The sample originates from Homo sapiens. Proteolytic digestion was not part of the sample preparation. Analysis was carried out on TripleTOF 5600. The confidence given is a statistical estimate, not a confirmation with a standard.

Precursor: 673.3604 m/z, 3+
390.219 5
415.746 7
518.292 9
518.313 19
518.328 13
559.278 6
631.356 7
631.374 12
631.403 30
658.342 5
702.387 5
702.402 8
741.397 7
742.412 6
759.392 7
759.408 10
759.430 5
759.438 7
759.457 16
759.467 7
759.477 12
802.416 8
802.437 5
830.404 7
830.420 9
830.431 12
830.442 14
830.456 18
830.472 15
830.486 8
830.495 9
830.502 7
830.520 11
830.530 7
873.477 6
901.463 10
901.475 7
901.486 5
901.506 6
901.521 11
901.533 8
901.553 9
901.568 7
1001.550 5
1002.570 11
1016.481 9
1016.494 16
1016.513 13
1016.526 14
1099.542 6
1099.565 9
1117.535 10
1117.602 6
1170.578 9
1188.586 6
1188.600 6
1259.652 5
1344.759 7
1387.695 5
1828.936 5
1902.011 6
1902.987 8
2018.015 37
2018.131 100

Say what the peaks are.
y4 518.33, y5 +I 631.40, y6 +Q 759.48, y7 +A 830.52, y8 +A 901.55, y9 +T 1002.57, y10 +D 1117.60, y17 1902.99, b5 658.34, b6 +T 759.39, b7 +A 830.42, b8 +A 901.46, b9 +D 1016.48, b10 +T 1117.54, b10(2+) 559.28, b11 +A 1188.59, b13 +AQ 1387.70, b6-18 741.40, b10-18 1099.54, b11-18 1170.58, a7 802.42, b6-18 isotope 742.41

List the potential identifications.
  DLRSWTAADTAAQISKRK 90%